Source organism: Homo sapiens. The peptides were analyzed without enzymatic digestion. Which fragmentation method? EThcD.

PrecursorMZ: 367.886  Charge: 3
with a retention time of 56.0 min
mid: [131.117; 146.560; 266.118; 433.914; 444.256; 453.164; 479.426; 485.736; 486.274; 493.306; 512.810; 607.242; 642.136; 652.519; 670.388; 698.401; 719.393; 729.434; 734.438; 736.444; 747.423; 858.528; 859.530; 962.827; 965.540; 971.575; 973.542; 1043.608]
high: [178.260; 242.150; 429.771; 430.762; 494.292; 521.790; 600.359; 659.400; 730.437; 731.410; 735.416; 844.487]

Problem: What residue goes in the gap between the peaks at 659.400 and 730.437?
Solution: Peak-to-peak difference 71.037; matches alanine (A), residue mass 71.037.

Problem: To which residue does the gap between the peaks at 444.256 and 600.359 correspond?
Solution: The interval measures 156.103 and matches arginine (R), residue mass 156.101.

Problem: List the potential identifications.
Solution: LQLMRAKEL (99%)

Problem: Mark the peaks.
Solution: 747.423 is y6; 430.762 is y7^2; 444.256 is z4; 600.359 is z5; 731.410 is z6; 844.487 is z7; 242.150 is b2; 486.274 is b4; 131.117 is c1; 659.400 is c5; 730.437 is c6; 858.528 is c7; 429.771 is c7^2; 494.292 is c8^2; 729.434 is c6-H; 859.530 is c7 iso1

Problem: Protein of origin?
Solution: Putative WASP homolog-associated protein with actin, membranes and microtubules-like protein 1 (WHAMMP3, Q1A5X7), residues 75 to 83 (other genes whose proteins hold it: 1).

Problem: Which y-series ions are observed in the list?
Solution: y6 and y7.